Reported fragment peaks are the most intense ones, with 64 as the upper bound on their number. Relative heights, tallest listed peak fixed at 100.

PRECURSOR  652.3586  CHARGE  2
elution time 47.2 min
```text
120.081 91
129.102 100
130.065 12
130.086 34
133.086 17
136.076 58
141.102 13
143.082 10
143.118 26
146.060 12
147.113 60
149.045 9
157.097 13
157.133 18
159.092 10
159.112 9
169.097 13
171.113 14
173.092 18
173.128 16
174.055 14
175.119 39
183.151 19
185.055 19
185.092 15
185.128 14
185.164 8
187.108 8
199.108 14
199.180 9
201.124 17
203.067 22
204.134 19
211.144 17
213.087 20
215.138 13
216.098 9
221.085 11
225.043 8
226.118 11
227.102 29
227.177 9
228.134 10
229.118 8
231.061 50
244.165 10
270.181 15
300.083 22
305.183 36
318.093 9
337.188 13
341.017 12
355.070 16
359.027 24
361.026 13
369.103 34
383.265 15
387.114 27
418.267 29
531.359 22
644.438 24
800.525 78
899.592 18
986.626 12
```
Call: DDSSVGVIILTGK, secure
Chemical formula: C56H98N14O21; Precursor error: -0.3 ppm; Share of listed intensity explained: 41%; Cleavages seen: 9 of 12; Precursor neutral mass: 1302.703 Da
Peak identities:
```text
120.081 91 "unknown"
129.102 100 "y1-H2O"
130.065 12 "unknown"
130.086 34 "y1-NH3"
133.086 17 "unknown"
136.076 58 "unknown"
141.102 13 "unknown"
143.082 10 "unknown"
143.118 26 "unknown"
146.060 12 "unknown"
147.113 60 "y1"
149.045 9 "unknown"
157.097 13 "unknown"
157.133 18 "unknown"
159.092 10 "unknown"
159.112 9 "unknown"
169.097 13 "unknown"
171.113 14 "unknown"
173.092 18 "unknown"
173.128 16 "unknown"
174.055 14 "unknown"
175.119 39 "unknown"
183.151 19 "unknown"
185.055 19 "unknown"
185.092 15 "unknown"
185.128 14 "unknown"
185.164 8 "unknown"
187.108 8 "y2-NH3"
199.108 14 "unknown"
199.180 9 "unknown"
201.124 17 "unknown"
203.067 22 "a2"
204.134 19 "y2"
211.144 17 "unknown"
213.087 20 "unknown"
215.138 13 "unknown"
216.098 9 "unknown"
221.085 11 "unknown"
225.043 8 "unknown"
226.118 11 "unknown"
227.102 29 "unknown"
227.177 9 "unknown"
228.134 10 "unknown"
229.118 8 "unknown"
231.061 50 "b2"
244.165 10 "unknown"
270.181 15 "int GVI"
300.083 22 "b3-H2O"
305.183 36 "y3"
318.093 9 "b3"
337.188 13 "unknown"
341.017 12 "unknown"
355.070 16 "unknown"
359.027 24 "unknown"
361.026 13 "unknown"
369.103 34 "unknown"
383.265 15 "int GVII"
387.114 27 "b4-H2O"
418.267 29 "y4"
531.359 22 "unknown"
644.438 24 "y6"
800.525 78 "y8"
899.592 18 "y9"
986.626 12 "y10"
```

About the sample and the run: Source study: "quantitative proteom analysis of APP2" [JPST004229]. The sample analysed here came from Arabidopsis thaliana. Cleaved with trypsin. These are HCD spectra acquired on Orbitrap Exploris 480.